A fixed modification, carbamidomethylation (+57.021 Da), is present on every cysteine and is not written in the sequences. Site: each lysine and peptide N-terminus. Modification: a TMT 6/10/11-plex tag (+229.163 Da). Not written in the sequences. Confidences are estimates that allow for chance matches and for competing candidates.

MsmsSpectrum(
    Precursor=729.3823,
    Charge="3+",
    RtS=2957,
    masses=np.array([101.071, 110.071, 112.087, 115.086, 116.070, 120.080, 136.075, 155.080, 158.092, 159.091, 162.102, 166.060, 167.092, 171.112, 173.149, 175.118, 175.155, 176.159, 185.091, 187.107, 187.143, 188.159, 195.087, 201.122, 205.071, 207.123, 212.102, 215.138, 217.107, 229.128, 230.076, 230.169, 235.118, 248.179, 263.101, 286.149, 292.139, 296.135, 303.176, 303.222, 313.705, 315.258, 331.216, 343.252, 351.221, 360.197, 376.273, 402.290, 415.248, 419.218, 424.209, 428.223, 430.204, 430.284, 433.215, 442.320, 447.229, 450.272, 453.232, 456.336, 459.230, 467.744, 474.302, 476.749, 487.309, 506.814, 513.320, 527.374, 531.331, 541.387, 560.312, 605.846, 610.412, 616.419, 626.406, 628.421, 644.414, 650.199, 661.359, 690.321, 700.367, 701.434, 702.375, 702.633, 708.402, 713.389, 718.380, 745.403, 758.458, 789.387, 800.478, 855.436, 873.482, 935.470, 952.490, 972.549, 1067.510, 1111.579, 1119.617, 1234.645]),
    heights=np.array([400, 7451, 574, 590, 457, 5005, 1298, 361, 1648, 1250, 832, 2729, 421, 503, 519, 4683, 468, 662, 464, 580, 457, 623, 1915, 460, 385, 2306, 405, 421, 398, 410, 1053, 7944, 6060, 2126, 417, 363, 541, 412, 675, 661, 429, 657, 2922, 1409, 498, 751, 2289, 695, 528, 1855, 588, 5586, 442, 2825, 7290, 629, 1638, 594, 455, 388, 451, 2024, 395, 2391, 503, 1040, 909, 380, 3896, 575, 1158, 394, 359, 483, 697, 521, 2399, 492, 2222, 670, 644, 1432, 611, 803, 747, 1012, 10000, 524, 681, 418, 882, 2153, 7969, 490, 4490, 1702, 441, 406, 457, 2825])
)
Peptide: TVTLGGDVFDPHGTLSGGAR
Match confidence: confident, 99%
Alternative assignments: n/a
Chemical formula: C92[13C]4H153N26[15N]O31
Calculated mass: 2185.1330 Da
Precursor mass error: -3.6 ppm
Backbone bonds with an ion: 18 of 19
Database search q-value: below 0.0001
Source protein: Structural maintenance of chromosomes protein 2 (Smc2, Q8CG48)
Location: 649-668
Fragment annotation: 110.071 Imm-H, 112.087 Imm-R-NH3, 120.080 Imm-F, 158.092 y(1)-NH3, 167.092 HG-CO internal, 171.112 LG internal, 175.118 y(1), 187.143 TL-CO internal, 195.087 HG internal, 201.122 VT internal, 207.123 PH-CO internal, 215.138 TL internal, 229.128 y(2)-NH3, 230.076 GGD internal, 230.169 whole tag, 235.118 PH internal, 263.101 FD internal, 286.149 y(3)-NH3, 292.139 PHG internal, 296.135 HGT internal, 303.176 y(3), 303.222 a(1), 331.216 b(1), 360.197 y(4), 402.290 a(2), 419.218 y(9)-H2O^2+, 428.223 y(9)^2+, 430.204 y(5)-NH3, 430.284 b(2), 447.229 y(5), 467.744 y(10)-H2O^2+, 476.749 y(10)^2+, 513.320 b(3)-H2O, 531.331 b(3), 560.312 y(6), 616.419 a(4), 626.406 b(4)-H2O, 644.414 b(4), 661.359 y(7), 700.367 y(8)-H2O, 701.434 b(5), 718.380 y(8), 758.458 b(6), 855.436 y(9), 873.482 b(7), 935.470 y(10)-NH3, 952.490 y(10), 972.549 b(8), 1067.510 y(11), 1119.617 b(9), 1234.645 b(10)

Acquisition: Sample species: Mus musculus. Recorded for this sample: material: CD4+ T cell blasts; extract: streptavidin affinity purification; mixed: p110δ-AviTag vs control pull-down, unstimulated vs TCR-stimulated. The peptides result from digestion with trypsin. Mass spectrometer: Q Exactive Plus. Fragmentation method: HCD.